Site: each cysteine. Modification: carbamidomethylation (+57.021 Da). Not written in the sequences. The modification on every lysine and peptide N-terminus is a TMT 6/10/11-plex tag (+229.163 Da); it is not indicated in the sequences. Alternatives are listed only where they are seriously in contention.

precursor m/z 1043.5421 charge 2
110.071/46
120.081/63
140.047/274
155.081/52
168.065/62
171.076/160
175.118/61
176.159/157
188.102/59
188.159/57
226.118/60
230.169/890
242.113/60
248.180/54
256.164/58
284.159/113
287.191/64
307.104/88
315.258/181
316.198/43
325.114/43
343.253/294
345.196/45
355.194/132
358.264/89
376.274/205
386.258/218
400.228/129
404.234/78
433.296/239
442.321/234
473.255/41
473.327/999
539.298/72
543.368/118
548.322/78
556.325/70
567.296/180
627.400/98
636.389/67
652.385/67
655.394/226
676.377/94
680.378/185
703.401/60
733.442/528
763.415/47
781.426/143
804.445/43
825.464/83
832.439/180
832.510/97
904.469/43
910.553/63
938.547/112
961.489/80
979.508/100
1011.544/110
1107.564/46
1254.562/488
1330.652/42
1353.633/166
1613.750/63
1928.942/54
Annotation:
- y2, 473.327
- cleaved tag, 230.169
- y4, 733.442
- b8, 1254.562
- b1, 343.253
- b2, 442.321
- y1, 376.274
- a1, 315.258
- b5, 832.439
- b9, 1353.633
- b3, 543.368
- b6, 979.508
- y5, 832.510
- y1-H2O, 358.264
- b6-H2O, 961.489
- y3, 636.389
- b11, 1613.750
- Imm-F, 120.081
- b4, 703.401
- y7, 1107.564
- a5, 804.445
Top candidate: IVTCEFCDVPYPK
Estimated confidence: 99%
Molecular formula: C89[13C]8H150N18[15N]2O26S2
Bonds covered: 11 of 12
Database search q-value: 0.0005
Precursor neutral mass: 2085.070 Da

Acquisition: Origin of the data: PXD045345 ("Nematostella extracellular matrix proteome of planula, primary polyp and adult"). Organism(s): Nematostella vectensis. The sample: material: decellularized mesoglea (extracellular matrix). Proteins were digested with trypsin. The spectra were recorded on Q Exactive.